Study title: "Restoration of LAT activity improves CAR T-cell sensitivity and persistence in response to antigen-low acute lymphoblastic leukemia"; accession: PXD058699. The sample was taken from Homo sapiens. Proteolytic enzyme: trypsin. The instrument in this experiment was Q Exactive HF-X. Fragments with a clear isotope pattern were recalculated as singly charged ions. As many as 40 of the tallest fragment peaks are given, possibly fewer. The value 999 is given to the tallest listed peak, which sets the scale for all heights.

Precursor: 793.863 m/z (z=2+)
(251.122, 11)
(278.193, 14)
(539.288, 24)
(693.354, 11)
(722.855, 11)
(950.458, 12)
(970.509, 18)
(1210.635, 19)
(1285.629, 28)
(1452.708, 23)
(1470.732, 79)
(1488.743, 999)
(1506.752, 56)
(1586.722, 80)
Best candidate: MFGGPGTAS[Phospho]R[Label:13C(6)]PSSSR[Label:13C(6)]
How sure: 0.40
Alternative assignments: MFGGPGT[Phospho]ASR[Label:13C(6)]PSSSR[Label:13C(6)] [0.20]
Precursor neutral mass: 1585.711 Da
Peak identities, taking the likeliest candidate:
(251.122, 11) a2
(278.193, 14) none
(539.288, 24) y5
(693.354, 11) none
(722.855, 11) none
(950.458, 12) b10-H3PO4
(970.509, 18) none
(1210.635, 19) y13-H3PO4
(1285.629, 28) none
(1452.708, 23) none
(1470.732, 79) none
(1488.743, 999) none
(1506.752, 56) none
(1586.722, 80) prec